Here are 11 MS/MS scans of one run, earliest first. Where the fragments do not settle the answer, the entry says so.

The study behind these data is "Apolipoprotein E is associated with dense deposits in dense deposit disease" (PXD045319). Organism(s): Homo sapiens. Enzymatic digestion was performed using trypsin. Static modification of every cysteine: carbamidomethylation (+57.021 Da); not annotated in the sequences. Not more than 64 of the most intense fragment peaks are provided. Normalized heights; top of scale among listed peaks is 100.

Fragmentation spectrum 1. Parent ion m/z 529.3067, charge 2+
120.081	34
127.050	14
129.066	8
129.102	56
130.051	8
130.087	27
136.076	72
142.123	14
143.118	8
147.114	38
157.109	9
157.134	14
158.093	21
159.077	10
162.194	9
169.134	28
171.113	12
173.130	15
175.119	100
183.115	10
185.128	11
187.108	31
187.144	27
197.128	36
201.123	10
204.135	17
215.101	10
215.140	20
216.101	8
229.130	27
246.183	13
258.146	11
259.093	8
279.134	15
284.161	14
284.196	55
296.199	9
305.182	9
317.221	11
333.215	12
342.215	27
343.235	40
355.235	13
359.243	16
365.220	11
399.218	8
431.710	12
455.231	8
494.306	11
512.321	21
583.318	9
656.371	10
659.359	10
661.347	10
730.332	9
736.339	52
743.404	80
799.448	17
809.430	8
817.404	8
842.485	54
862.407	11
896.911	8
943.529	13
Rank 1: LTVSQGQPVK with an M+1 precursor
Confidence: 99%
Formula: C46H81N13O15
Backbone bonds with an ion: 7 of 9
From protein: Tyrosine-protein kinase receptor TYRO3 (TYRO3, Q06418)
Residues: 52-61
Precursor neutral mass: 1056.599 Da (M+1 peak)
Identified fragments:
y1: 147.114
y2: 246.183
y3: 343.235
y6: 656.371
y7: 743.404
y8: 842.485
y9: 943.529
b2: 215.140
y1-18: 129.102
y1-17: 130.087
b2-18: 197.128
b3-18: 296.199
a2: 187.144

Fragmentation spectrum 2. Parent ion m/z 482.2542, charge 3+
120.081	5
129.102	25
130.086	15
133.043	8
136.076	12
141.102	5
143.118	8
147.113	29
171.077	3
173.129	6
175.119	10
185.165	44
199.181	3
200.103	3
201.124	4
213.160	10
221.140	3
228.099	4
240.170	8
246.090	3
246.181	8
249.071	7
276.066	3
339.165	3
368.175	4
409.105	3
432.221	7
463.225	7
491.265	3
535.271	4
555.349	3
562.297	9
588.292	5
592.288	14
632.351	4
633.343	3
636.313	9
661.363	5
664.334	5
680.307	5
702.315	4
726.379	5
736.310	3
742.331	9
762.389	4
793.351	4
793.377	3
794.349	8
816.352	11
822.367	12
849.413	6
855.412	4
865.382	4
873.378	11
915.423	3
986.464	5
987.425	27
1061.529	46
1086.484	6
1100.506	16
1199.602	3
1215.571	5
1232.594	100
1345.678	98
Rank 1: VLGNPK[Methyl]SDEMNVK
Confidence: 85%
Formula: C61H105N17O21S
Backbone bonds with an ion: 8 of 12
From protein: Myosin light polypeptide 6 (MYL6, P60660)
Residues: 51-63
Precursor neutral mass: 1443.741 Da
Identified fragments:
y1: 147.113
y2: 246.181
y4: 491.265
y7: 822.367
y9: 1061.529
y10^2: 588.292
y11: 1232.594
y12: 1345.678
b2: 213.160
y1-18: 129.102
y1-17: 130.086
y11-17: 1215.571
y12-18^2: 664.334
a2: 185.165
int PK[Methyl]: 240.170
int MN: 246.090
int PK[Methyl]SDEM: 702.315

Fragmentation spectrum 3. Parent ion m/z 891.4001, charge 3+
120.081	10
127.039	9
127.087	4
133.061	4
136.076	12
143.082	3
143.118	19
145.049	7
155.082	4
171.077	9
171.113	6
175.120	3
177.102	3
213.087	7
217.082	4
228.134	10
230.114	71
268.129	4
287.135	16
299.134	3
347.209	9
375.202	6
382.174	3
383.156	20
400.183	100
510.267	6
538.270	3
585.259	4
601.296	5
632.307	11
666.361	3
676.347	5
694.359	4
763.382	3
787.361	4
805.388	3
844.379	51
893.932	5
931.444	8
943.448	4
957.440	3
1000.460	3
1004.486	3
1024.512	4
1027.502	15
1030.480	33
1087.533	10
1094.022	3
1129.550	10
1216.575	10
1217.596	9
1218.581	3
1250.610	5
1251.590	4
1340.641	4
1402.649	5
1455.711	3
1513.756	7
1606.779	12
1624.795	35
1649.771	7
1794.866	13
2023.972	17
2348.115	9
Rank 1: no confident match
Precursor neutral mass: 2671.178 Da

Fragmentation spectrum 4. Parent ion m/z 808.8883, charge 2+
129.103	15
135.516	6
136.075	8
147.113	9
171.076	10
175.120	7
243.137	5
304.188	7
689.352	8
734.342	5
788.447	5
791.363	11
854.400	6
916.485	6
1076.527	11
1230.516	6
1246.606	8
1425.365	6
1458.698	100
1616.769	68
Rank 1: ASPDGLCQVSLQQ[Deamidated]GR
Confidence: 40%
Alternatives: ASPDGLCQVSLQ[Deamidated]QGR (confidence 40%)
These differ only in where the modification sits.
From protein: Laminin subunit alpha-5 (LAMA5, O15230)
Residues: 3166-3180
Precursor neutral mass: 1615.762 Da
Identified fragments (first sequence):
y1: 175.120
y6: 689.352
y8: 916.485
y9: 1076.527
y11: 1246.606
y13: 1458.698
p: 1616.769

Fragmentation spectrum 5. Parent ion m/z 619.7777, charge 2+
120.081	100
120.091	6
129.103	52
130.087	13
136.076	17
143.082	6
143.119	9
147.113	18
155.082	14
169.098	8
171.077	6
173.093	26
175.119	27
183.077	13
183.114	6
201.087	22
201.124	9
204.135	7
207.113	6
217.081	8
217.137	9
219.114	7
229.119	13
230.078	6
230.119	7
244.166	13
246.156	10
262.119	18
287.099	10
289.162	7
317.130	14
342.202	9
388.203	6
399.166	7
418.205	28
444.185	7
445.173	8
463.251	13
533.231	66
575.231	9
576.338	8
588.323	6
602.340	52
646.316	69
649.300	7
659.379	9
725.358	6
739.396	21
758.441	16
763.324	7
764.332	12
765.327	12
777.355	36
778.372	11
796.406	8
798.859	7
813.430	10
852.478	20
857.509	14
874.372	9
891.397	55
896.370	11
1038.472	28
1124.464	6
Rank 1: EAFNMIDQ[Deamidated]NR
Confidence: 90%
Alternatives: EAFNMIDQN[Deamidated]R (confidence 10%)
These differ only in where the modification sits.
Formula: C51H79N15O19S
Backbone bonds with an ion: 8 of 9
Precursor neutral mass: 1237.541 Da
Identified fragments (first sequence):
y1: 175.119
y2: 289.162
y3: 418.205
y4: 533.231
y5: 646.316
y6: 777.355
y7: 891.397
y8: 1038.472
b2: 201.087
y7-17: 874.372
b2-18: 183.077
b4-18: 444.185
b4-17: 445.173
b5-18: 575.231
a2: 173.093
int ID-28: 201.124
int AF: 219.114
int ID: 229.119
int FN: 262.119
Imm-F: 120.081

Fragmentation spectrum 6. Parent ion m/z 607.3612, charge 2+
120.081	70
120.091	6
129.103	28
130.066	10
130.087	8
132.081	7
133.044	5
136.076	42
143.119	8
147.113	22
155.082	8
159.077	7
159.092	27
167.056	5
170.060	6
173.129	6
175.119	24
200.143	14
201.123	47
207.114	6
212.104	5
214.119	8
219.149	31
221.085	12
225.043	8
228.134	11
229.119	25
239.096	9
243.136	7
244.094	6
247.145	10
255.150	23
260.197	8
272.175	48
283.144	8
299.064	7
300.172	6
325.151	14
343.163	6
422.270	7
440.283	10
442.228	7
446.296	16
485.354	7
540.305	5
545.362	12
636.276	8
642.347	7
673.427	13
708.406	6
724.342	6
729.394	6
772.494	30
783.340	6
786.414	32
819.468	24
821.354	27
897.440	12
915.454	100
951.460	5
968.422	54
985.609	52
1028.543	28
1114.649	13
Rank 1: VEGK[Formyl]VQVSVLK
Confidence: 90%
Formula: C54H96N14O17
Backbone bonds with an ion: 8 of 10
From protein: Argininosuccinate synthase (ASS1, P00966)
Residues: 345-355
Precursor neutral mass: 1212.708 Da
Identified fragments:
y1: 147.113
y2: 260.197
y4: 446.296
y5: 545.362
y6: 673.427
y7: 772.494
y9: 985.609
y10: 1114.649
b2: 229.119
b4: 442.228
y1-18: 129.103
y1-17: 130.087
a2: 201.123
int EGK[Formyl]-18: 325.151
int EGK[Formyl]: 343.163

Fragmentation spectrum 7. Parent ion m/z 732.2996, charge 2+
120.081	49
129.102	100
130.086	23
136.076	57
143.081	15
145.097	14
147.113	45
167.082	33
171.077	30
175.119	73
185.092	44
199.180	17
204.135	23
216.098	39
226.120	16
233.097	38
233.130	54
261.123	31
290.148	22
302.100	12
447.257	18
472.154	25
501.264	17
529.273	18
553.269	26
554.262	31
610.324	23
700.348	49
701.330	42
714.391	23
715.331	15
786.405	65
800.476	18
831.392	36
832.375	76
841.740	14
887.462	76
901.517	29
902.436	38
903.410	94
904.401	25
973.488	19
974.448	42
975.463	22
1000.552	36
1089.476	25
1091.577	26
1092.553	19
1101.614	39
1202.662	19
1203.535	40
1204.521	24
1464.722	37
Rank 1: EMNDAAMFYTN[Deamidated]R
Confidence: 99%
Formula: C61H90N16O22S2
Backbone bonds with an ion: 8 of 11
From protein: Adenylyl cyclase-associated protein 1 (CAP1, Q01518)
Residues: 156-167
Precursor neutral mass: 1462.585 Da
Identified fragments:
y1: 175.119
y2: 290.148
y4: 554.262
y5: 701.330
y6: 832.375
y7: 903.410
y8: 974.448
y9: 1089.476
b4-18: 472.154
a2: 233.097
Imm-F: 120.081
Imm-Y: 136.076

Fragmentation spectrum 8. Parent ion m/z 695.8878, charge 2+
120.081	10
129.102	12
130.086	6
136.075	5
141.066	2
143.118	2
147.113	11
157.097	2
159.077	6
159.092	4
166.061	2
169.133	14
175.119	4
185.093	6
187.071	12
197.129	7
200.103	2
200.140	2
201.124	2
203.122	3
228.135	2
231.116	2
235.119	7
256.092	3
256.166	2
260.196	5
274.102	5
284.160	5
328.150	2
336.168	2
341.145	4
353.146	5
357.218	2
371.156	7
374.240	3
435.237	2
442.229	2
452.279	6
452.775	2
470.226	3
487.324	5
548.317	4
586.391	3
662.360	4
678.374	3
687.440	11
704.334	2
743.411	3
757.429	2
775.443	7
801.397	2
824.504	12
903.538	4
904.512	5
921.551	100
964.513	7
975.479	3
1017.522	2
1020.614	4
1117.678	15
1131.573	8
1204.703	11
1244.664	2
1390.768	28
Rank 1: GESPVPHTVLNLK
Confidence: 99%
Formula: C62H103N17O19
Backbone bonds with an ion: 11 of 12
From protein: Isoform 6 of Agrin (AGRN, O00468-6)
Residues: 1748-1760
Precursor neutral mass: 1389.761 Da
Identified fragments:
y1: 147.113
y2: 260.196
y3: 374.240
y4: 487.324
y5: 586.391
y6: 687.440
y7: 824.504
y8: 921.551
y9: 1020.614
y10: 1117.678
y11: 1204.703
b2: 187.071
b3: 274.102
b4: 371.156
b5: 470.226
b7: 704.334
b11: 1131.573
b12: 1244.664
y1-18: 129.102
y1-17: 130.086
y8-18: 903.538
b3-18: 256.092
b4-18: 353.146
a2: 159.077
a5: 442.229
p: 1390.768
int SP-28: 157.097
int PV-28: 169.133
int SP: 185.093
int PV: 197.129
int LN-28: 200.140
int TV: 201.124
int LN: 228.135
int PH: 235.119
int SPV: 284.160
int PHT: 336.168
int VPHT: 435.237
int PHTVL: 548.317
int PHTVLN: 662.360

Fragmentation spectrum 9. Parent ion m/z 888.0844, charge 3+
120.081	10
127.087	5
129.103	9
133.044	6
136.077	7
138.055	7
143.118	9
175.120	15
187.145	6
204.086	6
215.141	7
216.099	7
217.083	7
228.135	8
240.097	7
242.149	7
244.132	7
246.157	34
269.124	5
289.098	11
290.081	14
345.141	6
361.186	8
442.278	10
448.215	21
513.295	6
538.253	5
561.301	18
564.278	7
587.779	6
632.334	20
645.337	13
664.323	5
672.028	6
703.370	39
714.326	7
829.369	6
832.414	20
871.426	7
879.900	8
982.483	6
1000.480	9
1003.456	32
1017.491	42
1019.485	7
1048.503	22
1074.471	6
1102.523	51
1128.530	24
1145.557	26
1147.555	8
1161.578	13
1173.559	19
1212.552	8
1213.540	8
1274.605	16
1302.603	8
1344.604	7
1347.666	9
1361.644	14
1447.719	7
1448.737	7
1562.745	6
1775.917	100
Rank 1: CQ[Deamidated]NSKLEAAVAQSEQQGEAALSDAR
Confidence: 65%
Alternatives: CQN[Deamidated]SKLEAAVAQSEQQGEAALSDAR (confidence 30%)
These differ only in where the modification sits.
Precursor neutral mass: 2661.231 Da
Identified fragments (first sequence):
y1: 175.120
y2: 246.157
y3: 361.186
y4: 448.215
y5: 561.301
y6: 632.334
y7: 703.370
y8: 832.414
y10: 1017.491
y11: 1145.557
y12: 1274.605
y13: 1361.644
b2: 290.081
b9: 1003.456
b10: 1102.523
b11: 1173.559
y4-17^2: 216.099
y9-18: 871.426
y10-17: 1000.480
y11-17: 1128.530
y11-18^2: 564.278
y13-17: 1344.604
b6-18: 714.326
a1: 133.044
int SE: 217.083
int AAV: 242.149
int QSE: 345.141

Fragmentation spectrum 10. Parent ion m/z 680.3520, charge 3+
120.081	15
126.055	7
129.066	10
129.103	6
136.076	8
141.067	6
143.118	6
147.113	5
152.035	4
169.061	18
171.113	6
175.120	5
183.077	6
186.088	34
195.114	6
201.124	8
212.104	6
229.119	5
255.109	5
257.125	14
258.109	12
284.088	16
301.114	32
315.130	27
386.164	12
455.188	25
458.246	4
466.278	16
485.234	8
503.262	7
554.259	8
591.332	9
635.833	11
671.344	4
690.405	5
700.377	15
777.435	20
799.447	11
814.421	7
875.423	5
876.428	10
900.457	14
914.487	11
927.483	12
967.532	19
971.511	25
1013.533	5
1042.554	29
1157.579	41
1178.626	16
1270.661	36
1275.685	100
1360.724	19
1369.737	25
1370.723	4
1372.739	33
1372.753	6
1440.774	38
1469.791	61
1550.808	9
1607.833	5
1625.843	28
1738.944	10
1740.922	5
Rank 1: GQDLGQAVLDAGHSVSTLE[Methyl]K
Confidence: 80%
Precursor neutral mass: 2038.034 Da
Identified fragments:
y1: 147.113
y5: 591.332
y6: 690.405
y7: 777.435
y8: 914.487
y9: 971.511
y10: 1042.554
y11: 1157.579
y12: 1270.661
y12^2: 635.833
y13: 1369.737
y14: 1440.774
y16: 1625.843
y17: 1738.944
y18^2: 927.483
b2: 186.088
b3: 301.114
y1-18: 129.103
y15-18: 1550.808
y16-18: 1607.833
b2-17: 169.061
b3-17: 284.088
int AG: 129.066
int LG-28: 143.118
int LG: 171.113
int DL-28: 201.124
int DL: 229.119
int GQA: 257.125

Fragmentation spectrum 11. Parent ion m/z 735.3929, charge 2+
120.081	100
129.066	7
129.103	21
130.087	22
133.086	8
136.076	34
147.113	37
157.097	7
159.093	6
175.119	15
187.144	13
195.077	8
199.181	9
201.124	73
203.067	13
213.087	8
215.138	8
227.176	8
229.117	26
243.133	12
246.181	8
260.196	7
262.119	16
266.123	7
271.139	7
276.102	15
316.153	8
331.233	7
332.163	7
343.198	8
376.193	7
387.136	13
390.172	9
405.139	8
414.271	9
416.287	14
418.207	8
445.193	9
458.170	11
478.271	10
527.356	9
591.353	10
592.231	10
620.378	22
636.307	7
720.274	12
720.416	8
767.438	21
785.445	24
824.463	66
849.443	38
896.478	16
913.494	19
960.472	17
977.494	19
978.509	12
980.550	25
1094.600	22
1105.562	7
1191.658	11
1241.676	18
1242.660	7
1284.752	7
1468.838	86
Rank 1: DIFNK[Formyl]GFGFGLVK
Confidence: 90%
Formula: C71H104N16O18
Backbone bonds with an ion: 9 of 12
From protein: Non-selective voltage-gated ion channel VDAC2 (VDAC2, P45880)
Residues: 27-39
Precursor neutral mass: 1468.771 Da
Identified fragments:
y1: 147.113
y2: 246.181
y4: 416.287
y6: 620.378
y7: 767.438
y8: 824.463
y9: 980.550
y10: 1094.600
y11: 1241.676
b2: 229.117
b3: 376.193
y1-18: 129.103
y1-17: 130.087
a2: 201.124
int FN: 262.119
int NK[Formyl]: 271.139
int FNK[Formyl]: 418.207
Imm-F: 120.081